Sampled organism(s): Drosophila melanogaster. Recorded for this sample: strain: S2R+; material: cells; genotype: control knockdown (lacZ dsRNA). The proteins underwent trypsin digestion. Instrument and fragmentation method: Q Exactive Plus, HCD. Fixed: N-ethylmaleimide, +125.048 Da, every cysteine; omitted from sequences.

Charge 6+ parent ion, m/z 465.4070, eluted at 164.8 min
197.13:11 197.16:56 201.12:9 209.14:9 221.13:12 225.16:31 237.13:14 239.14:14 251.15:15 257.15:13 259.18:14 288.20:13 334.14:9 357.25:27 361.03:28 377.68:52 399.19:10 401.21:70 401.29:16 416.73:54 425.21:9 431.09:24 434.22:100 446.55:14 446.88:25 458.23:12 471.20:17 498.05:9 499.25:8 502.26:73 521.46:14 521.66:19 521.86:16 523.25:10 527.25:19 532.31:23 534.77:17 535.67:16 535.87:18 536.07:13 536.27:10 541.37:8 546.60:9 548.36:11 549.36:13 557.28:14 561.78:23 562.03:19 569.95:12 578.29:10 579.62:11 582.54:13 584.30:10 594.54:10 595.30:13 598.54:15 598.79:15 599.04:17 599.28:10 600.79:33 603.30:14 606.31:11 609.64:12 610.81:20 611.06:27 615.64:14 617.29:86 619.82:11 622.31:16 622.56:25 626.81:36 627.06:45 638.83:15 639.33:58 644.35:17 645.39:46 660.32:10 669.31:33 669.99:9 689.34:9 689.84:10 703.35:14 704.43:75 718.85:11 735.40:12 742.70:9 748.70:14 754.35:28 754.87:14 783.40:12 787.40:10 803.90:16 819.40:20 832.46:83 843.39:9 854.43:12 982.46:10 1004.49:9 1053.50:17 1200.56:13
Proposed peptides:
1. IAVLM[Oxidation]HVYHTVAVHFADLHDTPER - secure
Mods: oxidation on M5
Mass error: +0.7 ppm
Matched intensity: 33%
Taxon: Drosophila melanogaster
Annotation:
334.14: internal-FAD
377.68: y(6)++
401.21: y(3)
425.21: y(7)-H2O++
434.22: y(7)++
446.55: y(11)+++
471.20: internal-HFAD
502.26: y(4)
527.25: y(9)++
536.27: y(14)+++
569.95: y(15)+++
599.28: y(5)-H2O
600.79: y(10)++
615.64: y(16)+++
617.29: y(5)
660.32: y(11)-H2O++
669.31: y(11)++
669.99: y(17)+++
718.85: y(12)++
748.70: y(19)+++
754.35: y(6)
803.90: y(14)++
854.43: y(15)++
982.46: y(8)
1004.49: y(17)++
1053.50: y(9)
1200.56: y(10)